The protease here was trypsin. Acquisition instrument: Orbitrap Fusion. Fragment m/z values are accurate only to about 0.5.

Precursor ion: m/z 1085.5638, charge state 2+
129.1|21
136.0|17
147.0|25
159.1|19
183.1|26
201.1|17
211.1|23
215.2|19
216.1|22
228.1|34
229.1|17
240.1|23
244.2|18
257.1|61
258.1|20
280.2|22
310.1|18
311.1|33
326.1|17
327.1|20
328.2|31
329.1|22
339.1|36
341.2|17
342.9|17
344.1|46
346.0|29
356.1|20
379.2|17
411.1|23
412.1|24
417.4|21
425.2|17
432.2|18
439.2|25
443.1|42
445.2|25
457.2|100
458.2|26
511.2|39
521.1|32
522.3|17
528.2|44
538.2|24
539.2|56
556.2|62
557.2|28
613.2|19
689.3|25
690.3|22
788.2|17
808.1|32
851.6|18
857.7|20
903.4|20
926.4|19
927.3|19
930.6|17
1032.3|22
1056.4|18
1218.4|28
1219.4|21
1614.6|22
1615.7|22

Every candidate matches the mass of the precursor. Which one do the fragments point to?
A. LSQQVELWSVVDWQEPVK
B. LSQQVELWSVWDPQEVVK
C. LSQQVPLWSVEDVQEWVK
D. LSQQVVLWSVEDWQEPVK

Choice C (LSQQVPLWSVEDVQEWVK).

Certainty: 99%
Peak assignments:
y1	147.0
y3	432.2
y5	689.3
y6	788.2
y7	903.4
y8	1032.3
y10	1218.4
y13++	808.1
y14++	857.7
b2	201.1
b3	329.1
b4	457.2
b5	556.2
y1-H2O	129.1
y2-H2O	228.1
b2-H2O	183.1
b3-H2O	311.1
b4-H2O	439.2
b5-H2O	538.2
b5-NH3	539.2
a5	528.2
imm W	159.1
b4 isotope	458.2
b5 isotope	557.2
y10 isotope	1219.4